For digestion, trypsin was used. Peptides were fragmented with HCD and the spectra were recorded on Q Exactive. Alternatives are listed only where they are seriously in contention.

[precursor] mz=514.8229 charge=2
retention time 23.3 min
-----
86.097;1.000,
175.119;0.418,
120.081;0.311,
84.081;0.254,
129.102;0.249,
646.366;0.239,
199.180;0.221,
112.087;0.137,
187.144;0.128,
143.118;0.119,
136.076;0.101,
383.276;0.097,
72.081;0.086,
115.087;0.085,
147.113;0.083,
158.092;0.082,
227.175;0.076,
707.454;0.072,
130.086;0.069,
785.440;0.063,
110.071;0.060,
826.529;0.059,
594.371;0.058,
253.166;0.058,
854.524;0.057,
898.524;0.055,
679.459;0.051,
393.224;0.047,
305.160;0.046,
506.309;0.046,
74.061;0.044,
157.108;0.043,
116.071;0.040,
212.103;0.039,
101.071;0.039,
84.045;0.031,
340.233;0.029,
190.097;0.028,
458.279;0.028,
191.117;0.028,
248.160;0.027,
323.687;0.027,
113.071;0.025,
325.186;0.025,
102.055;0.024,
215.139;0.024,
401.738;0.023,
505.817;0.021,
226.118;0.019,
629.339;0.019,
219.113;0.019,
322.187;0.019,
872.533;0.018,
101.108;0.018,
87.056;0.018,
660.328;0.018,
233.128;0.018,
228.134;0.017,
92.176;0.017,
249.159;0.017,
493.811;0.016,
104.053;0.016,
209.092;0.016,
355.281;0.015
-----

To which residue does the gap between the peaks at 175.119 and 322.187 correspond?
The spacing of 147.068 matches phenylalanine (F), whose residue mass is 147.068.

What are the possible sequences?
ILRPNLFR [firm]

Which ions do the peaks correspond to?
Imm-L/I (86.097), Imm-N (87.056), Imm-R-17 (112.087), Imm-F (120.081), y1-18 (157.108), y1-17 (158.092), y1 (175.119), a2 (199.180), int. PN (212.103), b2 (227.175), int. NL (228.134), y2-17 (305.160), y2 (322.187), y5(2+) (323.687), int. PNL (325.186), a3 (355.281), b3 (383.276), y6-17(2+) (393.224), y6(2+) (401.738), y7(2+) (458.279), parent-18(2+) (505.817), parent-17(2+) (506.309), b5 (594.371), y5-17 (629.339), y5 (646.366), a6 (679.459), b6 (707.454), y6-17 (785.440), a7 (826.529), b7 (854.524), y7-17 (898.524)